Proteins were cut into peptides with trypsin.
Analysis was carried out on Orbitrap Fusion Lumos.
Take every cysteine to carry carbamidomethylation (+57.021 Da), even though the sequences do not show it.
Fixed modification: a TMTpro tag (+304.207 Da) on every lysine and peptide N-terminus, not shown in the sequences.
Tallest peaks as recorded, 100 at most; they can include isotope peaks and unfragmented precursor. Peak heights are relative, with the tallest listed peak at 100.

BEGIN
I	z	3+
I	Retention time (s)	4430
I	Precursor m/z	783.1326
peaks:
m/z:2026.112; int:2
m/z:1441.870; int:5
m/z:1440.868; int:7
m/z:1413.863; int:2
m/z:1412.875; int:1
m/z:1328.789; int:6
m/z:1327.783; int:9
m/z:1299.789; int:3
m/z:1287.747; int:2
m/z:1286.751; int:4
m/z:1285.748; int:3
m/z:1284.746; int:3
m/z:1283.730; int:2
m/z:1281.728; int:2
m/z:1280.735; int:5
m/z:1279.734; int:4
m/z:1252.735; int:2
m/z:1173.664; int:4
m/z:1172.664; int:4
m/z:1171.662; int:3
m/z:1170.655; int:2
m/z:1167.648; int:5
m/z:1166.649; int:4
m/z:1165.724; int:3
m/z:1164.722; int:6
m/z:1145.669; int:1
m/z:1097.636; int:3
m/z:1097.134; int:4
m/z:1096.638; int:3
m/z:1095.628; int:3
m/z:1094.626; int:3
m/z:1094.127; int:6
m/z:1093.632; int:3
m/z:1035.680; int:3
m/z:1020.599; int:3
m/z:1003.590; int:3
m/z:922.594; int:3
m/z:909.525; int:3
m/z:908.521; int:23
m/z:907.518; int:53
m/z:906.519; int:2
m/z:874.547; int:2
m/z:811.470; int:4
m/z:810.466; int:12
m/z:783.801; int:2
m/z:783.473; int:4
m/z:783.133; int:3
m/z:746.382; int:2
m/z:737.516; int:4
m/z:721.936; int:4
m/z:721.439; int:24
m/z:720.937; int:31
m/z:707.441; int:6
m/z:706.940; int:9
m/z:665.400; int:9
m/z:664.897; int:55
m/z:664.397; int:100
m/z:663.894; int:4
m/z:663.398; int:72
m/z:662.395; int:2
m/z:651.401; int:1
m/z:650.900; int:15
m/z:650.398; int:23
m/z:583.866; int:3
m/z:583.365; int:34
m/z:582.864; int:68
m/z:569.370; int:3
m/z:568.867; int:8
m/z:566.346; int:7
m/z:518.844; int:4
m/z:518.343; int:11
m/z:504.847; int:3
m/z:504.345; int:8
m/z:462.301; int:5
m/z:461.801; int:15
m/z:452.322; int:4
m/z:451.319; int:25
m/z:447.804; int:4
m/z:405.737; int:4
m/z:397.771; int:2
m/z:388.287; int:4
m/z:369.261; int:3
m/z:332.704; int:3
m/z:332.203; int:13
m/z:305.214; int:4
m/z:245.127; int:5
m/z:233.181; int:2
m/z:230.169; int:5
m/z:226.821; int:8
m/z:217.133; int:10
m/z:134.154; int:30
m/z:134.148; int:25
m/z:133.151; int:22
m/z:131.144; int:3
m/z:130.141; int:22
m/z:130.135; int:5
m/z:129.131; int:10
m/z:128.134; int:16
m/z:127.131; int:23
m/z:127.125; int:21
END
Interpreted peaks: reporter 127.125, reporter 127.131, reporter 128.134, reporter 129.131, reporter 130.135, reporter 130.141, reporter 131.144, reporter 133.151, reporter 134.148, reporter 134.154, internal PF-CO 217.133, internal PF 245.127, whole tag 305.214, y3++ 332.203, y3++ isotope 332.704, b1++ 369.261, b2++ 397.771, y4++ 405.737, y1 451.319, y1 isotope 452.322, b3++ 461.801, b3++ isotope 462.301, b4++ 518.343, b4++ isotope 518.844, y2 566.346, b5++ 582.864, b5++ isotope 583.365, b5++ 2nd isotope 583.866, y3 663.398, b6++ 664.397, b6++ isotope 664.897, b6++ 2nd isotope 665.400, b7++ 720.937, b7++ isotope 721.439, b7++ 2nd isotope 721.936, b1 737.516, precursor+++ 783.133, precursor+++ isotope 783.473, precursor+++ 2nd isotope 783.801, y4 810.466, y4 isotope 811.470, y5 907.518, y5 isotope 908.521, y5 2nd isotope 909.525, b3 922.594, y6 1020.599, b4 1035.680, b5 1164.722, b5 isotope 1165.724, y7-NH3 1166.649, y7-NH3 isotope 1167.648, a6 1299.789, b6 1327.783, b6 isotope 1328.789, a7 1412.875, b7 1440.868, b7 isotope 1441.870
Candidate peptides: {"KGQIEYIPFPDK": "99%"}
Modifications: only the fixed ones
Molecular formula: C92[13C]21H178N18[15N]6O28
Monoisotopic mass: 2346.3769 Da
Bond coverage: 11 of 11
Residues the ladder does not order: none